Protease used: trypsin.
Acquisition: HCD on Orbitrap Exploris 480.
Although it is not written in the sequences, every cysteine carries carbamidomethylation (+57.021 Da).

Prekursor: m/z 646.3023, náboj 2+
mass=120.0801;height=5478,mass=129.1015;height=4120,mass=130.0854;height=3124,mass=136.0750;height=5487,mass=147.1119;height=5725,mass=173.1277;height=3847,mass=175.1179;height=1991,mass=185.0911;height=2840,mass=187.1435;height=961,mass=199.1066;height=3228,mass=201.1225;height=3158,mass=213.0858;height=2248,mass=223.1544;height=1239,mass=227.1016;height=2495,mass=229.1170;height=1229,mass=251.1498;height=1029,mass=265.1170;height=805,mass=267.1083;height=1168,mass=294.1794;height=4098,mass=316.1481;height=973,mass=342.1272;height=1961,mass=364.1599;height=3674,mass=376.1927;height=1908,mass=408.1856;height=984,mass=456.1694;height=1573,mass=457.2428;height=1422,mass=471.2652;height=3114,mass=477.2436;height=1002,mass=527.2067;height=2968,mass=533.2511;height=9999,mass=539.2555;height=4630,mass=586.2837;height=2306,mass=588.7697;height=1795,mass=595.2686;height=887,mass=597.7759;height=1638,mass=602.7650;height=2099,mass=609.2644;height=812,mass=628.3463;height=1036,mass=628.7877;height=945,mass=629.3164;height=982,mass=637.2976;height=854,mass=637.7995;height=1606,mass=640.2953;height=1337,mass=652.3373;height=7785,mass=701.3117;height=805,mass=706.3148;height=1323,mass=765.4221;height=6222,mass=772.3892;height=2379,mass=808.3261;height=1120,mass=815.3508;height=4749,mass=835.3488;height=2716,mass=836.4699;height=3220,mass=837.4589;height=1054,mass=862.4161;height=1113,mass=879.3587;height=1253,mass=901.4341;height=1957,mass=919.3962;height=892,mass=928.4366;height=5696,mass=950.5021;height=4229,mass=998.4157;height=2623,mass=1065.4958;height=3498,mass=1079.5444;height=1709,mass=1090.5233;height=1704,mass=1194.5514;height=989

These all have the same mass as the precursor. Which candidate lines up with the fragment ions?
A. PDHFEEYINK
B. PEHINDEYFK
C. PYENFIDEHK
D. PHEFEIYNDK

PEHINDEYFK, option B. Match counts for b and y ions: 4 for A, 16 for B, 3 for C and 7 for D.

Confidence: 99%
Identified fragments: y8++ at 533.2511 | y1 at 147.1119 | y7 at 928.4366 | Y immonium at 136.0750 | F immonium at 120.0801 | y6 at 815.3508 | y1-H2O at 129.1015 | y2 at 294.1794 | b3 at 364.1599 | y8 at 1065.4958 | a2 at 199.1066 | y1-NH3 at 130.0854 | b7 at 835.3488 | b8 at 998.4157 | b2 at 227.1016 | y4 at 586.2837 | y9-H2O++ at 588.7697 | y9++ at 597.7759 | y3 at 457.2428 | b6 at 706.3148 | internal HI-CO at 223.1544 | internal EH at 267.1083 | internal HI at 251.1498 | b4 at 477.2436 | precursor-H2O++ at 637.2976 | y5 at 701.3117